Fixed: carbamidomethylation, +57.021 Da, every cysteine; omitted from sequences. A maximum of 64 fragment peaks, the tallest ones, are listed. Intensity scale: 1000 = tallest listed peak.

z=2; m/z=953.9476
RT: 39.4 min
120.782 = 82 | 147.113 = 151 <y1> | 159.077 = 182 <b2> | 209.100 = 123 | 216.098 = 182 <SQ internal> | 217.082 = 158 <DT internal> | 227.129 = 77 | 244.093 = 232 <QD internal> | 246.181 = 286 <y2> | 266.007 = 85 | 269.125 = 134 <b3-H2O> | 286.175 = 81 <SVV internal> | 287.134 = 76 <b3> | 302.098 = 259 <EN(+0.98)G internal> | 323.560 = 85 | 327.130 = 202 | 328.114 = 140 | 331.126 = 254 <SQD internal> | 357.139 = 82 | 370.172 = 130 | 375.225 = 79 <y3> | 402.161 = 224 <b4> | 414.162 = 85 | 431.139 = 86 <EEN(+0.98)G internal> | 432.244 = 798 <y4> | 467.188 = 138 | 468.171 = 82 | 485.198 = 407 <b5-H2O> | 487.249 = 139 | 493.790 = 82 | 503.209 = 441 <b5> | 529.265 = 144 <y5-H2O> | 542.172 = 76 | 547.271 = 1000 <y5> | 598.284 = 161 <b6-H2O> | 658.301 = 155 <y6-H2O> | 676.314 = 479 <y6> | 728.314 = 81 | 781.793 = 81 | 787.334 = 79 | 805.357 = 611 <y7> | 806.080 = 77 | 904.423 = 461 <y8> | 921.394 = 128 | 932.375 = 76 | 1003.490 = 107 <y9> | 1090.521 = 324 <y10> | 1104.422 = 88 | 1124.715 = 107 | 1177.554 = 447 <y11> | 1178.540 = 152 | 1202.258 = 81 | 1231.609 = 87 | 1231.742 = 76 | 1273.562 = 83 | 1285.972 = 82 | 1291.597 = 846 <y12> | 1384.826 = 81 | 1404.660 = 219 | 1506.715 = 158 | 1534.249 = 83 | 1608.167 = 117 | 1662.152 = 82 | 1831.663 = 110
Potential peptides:
- ASQDTINSSVVEEN(+0.98)GEVK (99%)
Monoisotopic mass: 1905.8803 Da
Precursor mass error: +0.2 ppm
Protein match: PR domain zinc finger protein 2 (PRDM2, Q13029)
Position in protein: 463-480
Species: Homo sapiens
Neutral mass: 1905.881 Da
Order not fixed by the main ion series: A1-S2

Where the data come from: Sample organism: Homo sapiens. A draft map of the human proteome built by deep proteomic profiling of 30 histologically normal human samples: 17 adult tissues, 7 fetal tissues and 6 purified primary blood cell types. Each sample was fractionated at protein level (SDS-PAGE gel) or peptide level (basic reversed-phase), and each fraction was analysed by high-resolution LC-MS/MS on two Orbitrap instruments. Sample conditions: clinical group: histologically normal; time: adult; material: B cells; extract: basic reversed-phase peptide fractionation; method: basic reversed-phase fractionation, LTQ Orbitrap Elite; fraction: 11. The digest was prepared with trypsin. Fragmentation method: HCD.